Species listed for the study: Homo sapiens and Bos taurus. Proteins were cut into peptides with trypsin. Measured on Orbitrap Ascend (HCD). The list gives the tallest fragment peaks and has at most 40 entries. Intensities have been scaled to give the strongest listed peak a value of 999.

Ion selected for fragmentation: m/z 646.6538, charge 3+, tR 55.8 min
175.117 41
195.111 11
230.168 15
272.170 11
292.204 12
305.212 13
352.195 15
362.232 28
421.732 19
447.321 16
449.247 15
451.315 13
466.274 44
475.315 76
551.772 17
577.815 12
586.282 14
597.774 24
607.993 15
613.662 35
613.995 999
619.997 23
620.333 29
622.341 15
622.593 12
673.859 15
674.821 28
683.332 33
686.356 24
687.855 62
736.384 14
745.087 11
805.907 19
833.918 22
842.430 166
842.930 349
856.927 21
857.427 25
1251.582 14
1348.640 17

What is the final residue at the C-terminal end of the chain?
The residue is arginine (R).

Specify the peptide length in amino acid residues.
Residue count: 14.

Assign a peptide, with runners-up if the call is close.
  [TMTpro]-GLPPS[Phospho]MERGYPPPR, probability 99%

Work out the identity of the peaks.
175.117 → y1
195.111 → PP internal
272.170 → y2
305.212 → tag ion
352.195 → y3-NH3
362.232 → b1
421.732 → y7++
447.321 → a2
449.247 → y4-NH3
466.274 → y4
475.315 → b2
551.772 → y9++
577.815 → b8-H3PO4++
586.282 → y10-H3PO4++
613.995 → p-H3PO4+++
683.332 → y12-H3PO4++
686.356 → y6
687.855 → b10-H3PO4++
736.384 → b11-H3PO4++

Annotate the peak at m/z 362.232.
For m/z 362.232, the assignment is b1: the first residue (G), charge 1+.

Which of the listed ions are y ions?
y1, y2, y4, y6, y7 and y9.

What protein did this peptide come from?
RNA-binding motif protein, X chromosome (RBMX, P38159, Homo sapiens), residues 348 to 361; number of other genes with the same peptide: 1.